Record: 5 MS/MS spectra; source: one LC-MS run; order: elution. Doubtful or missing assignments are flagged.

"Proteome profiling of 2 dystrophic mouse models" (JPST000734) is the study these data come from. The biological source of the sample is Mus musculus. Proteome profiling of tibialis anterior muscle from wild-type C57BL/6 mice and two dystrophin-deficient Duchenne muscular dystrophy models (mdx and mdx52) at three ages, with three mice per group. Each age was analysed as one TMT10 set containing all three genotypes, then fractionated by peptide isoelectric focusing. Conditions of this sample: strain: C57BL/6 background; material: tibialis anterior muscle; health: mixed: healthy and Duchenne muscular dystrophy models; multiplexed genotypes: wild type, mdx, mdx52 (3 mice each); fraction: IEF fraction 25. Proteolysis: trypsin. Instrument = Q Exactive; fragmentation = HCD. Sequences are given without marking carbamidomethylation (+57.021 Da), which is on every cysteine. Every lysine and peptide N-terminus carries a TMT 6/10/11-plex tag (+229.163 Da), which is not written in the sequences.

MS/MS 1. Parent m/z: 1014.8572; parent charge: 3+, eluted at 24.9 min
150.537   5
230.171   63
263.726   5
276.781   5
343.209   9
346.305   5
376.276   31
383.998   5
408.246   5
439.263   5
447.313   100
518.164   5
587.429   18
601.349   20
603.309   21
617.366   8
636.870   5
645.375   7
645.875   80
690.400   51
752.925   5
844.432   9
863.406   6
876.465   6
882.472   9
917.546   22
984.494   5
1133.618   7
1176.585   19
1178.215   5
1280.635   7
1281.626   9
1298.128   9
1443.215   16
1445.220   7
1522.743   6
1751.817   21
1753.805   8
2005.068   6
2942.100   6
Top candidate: KGTGDCSDEEVDGKADGADAK with an M+1 precursor, 0.90
Calculated monoisotopic mass: 3040.5430 Da | Share of listed intensity explained: 71% | From protein: Myosin-9 (Myh9, Q8VDD5) | Protein's organism: Mus musculus
Peaks accounted for:
m/z 376.276: y1
m/z 447.313: y2
m/z 690.400: y5
m/z 876.465: y7
m/z 617.366: y8(2+)
m/z 645.875: y9(2+)
m/z 752.925: y11(2+)
m/z 587.429: b1
m/z 917.546: b5
m/z 1751.817: b12
m/z 1176.585: b16(2+)
m/z 1298.128: b19(2+)
m/z 636.870: y9-18(2+)
m/z 601.349: int(DGKA)
m/z 230.171: cleaved tag

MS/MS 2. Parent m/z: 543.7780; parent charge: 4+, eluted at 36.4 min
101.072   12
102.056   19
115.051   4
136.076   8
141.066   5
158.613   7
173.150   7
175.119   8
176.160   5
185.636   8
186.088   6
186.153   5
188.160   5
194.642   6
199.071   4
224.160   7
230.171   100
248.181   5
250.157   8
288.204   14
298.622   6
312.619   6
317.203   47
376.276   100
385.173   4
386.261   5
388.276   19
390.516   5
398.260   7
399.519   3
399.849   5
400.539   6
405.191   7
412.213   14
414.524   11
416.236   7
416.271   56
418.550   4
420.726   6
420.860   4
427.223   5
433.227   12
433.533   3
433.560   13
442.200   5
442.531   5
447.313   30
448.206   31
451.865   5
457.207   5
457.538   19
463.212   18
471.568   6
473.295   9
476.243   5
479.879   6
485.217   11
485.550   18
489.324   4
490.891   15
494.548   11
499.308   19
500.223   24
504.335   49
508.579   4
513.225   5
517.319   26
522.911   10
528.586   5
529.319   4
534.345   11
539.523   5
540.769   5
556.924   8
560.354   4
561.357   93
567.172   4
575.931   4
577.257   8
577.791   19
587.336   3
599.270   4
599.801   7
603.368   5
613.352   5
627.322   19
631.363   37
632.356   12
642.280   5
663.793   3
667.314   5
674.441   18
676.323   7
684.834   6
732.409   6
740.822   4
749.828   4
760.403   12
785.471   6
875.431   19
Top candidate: SVTNEDVTQEQLGGAK + a calcium ion in place of two protons (+37.947 Da) (site open), 0.90
From protein: Propionyl-CoA carboxylase beta chain, mitochondrial (Pccb, Q99MN9) | Protein's organism: Mus musculus
Peaks accounted for:
m/z 376.276: y1
m/z 447.313: y2
m/z 224.160: y2(2+)
m/z 504.335: y3
m/z 561.357: y4
m/z 674.441: y5
m/z 599.801: y9(2+)
m/z 317.203: b1
m/z 416.271: b2
m/z 517.319: b3
m/z 631.363: b4
m/z 760.403: b5
m/z 875.431: b6
m/z 785.471: y6-17
m/z 476.243: y7-18(2+)
m/z 540.769: y8-17(2+)
m/z 398.260: b2-18
m/z 499.308: b3-18
m/z 613.352: b4-18
m/z 388.276: a2
m/z 489.324: a3
m/z 603.368: a4
m/z 732.409: a5
m/z 539.523: parent-17(4+)
m/z 115.051: int(GG)
m/z 186.088: int(GGA)
m/z 101.072: Imm-Q
m/z 102.056: Imm-E
m/z 230.171: cleaved tag

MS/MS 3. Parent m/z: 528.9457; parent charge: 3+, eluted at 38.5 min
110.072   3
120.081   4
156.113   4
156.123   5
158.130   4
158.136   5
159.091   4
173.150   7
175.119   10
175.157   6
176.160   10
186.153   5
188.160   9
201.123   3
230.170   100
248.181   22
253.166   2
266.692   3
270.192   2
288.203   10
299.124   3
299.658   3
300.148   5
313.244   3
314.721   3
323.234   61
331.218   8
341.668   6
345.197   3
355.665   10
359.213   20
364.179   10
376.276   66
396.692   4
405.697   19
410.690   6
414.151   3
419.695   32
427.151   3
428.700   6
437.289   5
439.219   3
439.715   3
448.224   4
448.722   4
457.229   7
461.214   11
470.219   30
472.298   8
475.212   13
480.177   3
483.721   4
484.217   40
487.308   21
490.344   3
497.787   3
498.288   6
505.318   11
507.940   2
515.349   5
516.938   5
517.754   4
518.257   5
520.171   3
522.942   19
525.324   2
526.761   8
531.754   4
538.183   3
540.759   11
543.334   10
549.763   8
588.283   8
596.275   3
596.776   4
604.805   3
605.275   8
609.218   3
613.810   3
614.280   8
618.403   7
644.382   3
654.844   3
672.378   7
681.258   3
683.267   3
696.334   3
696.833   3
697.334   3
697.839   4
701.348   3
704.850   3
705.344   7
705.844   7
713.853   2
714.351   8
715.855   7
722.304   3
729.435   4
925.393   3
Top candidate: none found

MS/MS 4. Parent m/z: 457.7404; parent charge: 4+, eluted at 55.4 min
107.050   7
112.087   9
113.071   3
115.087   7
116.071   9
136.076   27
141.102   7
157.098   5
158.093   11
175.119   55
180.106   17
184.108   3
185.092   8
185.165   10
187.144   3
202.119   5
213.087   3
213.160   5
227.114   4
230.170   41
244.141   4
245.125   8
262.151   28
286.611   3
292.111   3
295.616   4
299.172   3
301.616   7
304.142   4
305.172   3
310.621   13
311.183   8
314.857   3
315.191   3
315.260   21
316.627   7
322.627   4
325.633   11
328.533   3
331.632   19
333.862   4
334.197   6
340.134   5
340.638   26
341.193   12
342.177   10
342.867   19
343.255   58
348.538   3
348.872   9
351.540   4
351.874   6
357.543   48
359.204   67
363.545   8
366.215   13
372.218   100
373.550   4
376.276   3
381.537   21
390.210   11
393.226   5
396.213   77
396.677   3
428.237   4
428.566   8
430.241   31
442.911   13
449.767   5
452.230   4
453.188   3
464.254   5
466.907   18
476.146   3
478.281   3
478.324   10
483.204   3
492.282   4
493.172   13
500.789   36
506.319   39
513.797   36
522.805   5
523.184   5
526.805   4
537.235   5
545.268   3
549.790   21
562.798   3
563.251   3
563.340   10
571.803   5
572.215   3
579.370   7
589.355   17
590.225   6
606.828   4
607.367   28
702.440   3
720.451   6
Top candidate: LYTLVLTDPDAPSR plus a calcium ion in place of two protons (+37.947 Da), site not determined, 0.90
From protein: Phosphatidylethanolamine-binding protein 1 (Pebp1, P70296) | Protein's organism: Mus musculus
Peaks accounted for:
m/z 175.119: y1
m/z 262.151: y2
m/z 359.204: y3
m/z 180.106: y3(2+)
m/z 430.241: y4
m/z 292.111: y5(2+)
m/z 340.638: y6(2+)
m/z 343.255: b1
m/z 506.319: b2
m/z 607.367: b3
m/z 720.451: b4
m/z 158.093: y1-17
m/z 244.141: y2-18
m/z 245.125: y2-17
m/z 341.193: y3-18
m/z 342.177: y3-17
m/z 331.632: y6-18(2+)
m/z 589.355: b3-18
m/z 702.440: b4-18
m/z 315.260: a1
m/z 478.324: a2
m/z 579.370: a3
m/z 112.087: Imm-R-17
m/z 136.076: Imm-Y
m/z 230.170: cleaved tag

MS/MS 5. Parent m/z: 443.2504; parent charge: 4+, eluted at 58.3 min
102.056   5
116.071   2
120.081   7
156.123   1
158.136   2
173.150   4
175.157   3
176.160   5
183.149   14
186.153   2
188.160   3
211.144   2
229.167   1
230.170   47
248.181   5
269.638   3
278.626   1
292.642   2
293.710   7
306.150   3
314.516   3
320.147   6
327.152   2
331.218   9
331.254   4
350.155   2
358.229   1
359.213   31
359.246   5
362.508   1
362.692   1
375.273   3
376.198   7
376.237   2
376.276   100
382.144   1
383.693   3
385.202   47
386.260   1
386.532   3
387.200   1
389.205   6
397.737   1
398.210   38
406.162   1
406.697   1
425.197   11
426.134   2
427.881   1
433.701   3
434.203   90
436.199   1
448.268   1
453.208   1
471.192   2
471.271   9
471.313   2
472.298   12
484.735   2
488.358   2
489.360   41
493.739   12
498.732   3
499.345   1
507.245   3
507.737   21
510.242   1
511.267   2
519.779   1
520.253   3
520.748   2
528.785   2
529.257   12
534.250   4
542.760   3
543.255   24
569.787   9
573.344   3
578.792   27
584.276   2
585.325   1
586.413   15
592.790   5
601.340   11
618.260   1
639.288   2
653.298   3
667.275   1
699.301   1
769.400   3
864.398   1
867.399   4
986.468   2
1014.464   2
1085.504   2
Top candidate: no peptide assigned